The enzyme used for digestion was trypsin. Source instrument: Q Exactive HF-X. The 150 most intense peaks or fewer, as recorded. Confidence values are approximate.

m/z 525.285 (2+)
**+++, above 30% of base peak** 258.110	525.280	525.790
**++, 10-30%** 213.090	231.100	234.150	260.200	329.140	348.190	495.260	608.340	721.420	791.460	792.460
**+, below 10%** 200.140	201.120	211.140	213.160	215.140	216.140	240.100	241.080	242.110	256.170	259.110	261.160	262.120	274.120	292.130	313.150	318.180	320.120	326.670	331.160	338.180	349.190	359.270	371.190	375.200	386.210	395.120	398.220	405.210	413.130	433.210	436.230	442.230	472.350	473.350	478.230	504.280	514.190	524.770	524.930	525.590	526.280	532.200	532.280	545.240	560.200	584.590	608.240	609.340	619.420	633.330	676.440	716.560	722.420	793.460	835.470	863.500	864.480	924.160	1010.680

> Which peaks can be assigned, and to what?
  348.19 y3
  495.26 y4
  608.34 y5
  721.42 y6
  792.46 y7
  863.50 y8
  258.11 b3
  329.14 b4
  442.23 b5
  331.16 y3-NH3
  478.23 y4-NH3
  240.10 b3-H2O
  261.16 internal LF
  262.12 internal FN
  375.20 internal LFN
  349.19 y3 M+1
  609.34 y5 M+1
  722.42 y6 M+1
  793.46 y7 M+1

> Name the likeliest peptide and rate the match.
DAAALLFNSK - high